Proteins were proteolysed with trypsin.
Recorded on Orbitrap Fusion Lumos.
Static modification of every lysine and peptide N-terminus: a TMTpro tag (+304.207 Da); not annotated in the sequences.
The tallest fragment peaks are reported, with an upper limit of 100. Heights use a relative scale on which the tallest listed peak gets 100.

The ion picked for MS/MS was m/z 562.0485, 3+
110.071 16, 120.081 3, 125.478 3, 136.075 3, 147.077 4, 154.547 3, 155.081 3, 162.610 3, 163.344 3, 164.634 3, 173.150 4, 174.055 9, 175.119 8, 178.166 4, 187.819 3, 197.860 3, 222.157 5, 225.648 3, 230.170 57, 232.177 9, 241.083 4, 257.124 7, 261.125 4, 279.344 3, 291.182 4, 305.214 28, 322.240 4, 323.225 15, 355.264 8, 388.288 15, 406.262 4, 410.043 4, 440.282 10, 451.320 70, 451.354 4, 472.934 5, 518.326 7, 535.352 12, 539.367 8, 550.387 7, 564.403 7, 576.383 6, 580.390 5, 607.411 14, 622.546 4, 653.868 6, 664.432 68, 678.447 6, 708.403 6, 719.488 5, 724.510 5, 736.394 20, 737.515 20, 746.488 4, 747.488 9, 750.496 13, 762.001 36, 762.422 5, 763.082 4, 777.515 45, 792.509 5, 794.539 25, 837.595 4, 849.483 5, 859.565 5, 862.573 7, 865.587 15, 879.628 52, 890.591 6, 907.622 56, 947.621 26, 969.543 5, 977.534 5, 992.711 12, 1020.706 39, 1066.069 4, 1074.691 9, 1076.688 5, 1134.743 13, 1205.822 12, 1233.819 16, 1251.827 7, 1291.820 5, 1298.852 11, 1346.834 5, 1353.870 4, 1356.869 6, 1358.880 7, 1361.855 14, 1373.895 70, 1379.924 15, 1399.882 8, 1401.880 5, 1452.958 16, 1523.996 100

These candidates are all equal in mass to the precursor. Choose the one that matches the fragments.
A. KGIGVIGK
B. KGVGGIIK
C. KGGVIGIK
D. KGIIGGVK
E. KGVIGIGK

The peptide is KGIIGGVK (D). Matching the b and y ions to the spectrum gives 8 for A, 7 for B, 7 for C, 14 for D and 7 for E.

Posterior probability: 0.99
Peak assignments:
m/z 305.21: tag ion
m/z 451.32: y1
m/z 539.37: b5(2+)
m/z 550.39: y2
m/z 607.41: y3
m/z 664.43: y4
m/z 737.52: b1
m/z 777.52: y5
m/z 794.54: b2
m/z 879.63: a3
m/z 890.59: y6
m/z 907.62: b3
m/z 947.62: y7
m/z 992.71: a4
m/z 1020.71: b4
m/z 1134.74: b6
m/z 1205.82: a7
m/z 1233.82: b7